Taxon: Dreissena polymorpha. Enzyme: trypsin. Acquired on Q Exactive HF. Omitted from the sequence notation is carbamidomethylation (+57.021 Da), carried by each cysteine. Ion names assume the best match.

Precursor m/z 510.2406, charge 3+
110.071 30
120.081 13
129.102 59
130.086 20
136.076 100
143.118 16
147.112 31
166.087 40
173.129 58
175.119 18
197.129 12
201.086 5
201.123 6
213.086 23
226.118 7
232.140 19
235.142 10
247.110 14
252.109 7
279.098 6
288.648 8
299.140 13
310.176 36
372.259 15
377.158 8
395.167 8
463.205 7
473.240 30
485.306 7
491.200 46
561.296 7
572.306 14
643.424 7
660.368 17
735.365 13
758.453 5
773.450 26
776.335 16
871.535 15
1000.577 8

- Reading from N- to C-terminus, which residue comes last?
  K = lysine.

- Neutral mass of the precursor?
  Neutral mass = 3 × (m/z − 1.00728) = 1527.700 Da.

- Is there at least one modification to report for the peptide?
  No, none to report.

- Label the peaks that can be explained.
  immonium Y 136.08
y1-H2O 129.10
b4-H2O 491.20
y2 310.18
y1 147.11
immonium H 110.07
y3 473.24
y1-NH3 130.09
b7-H2O 776.34
y4 572.31
y5 735.37
b3-H2O 377.16
b3 395.17
int. HN 252.11
int. DY 279.10

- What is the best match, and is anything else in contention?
  EQHNIGDYVYYK (confidence 99%)

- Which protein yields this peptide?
  Uncharacterized protein (DPMN_135413, A0A9D4JCT8), residues 119 to 130.

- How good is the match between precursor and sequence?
  The deviation from the calculated m/z of 510.2404 is +0.4 ppm.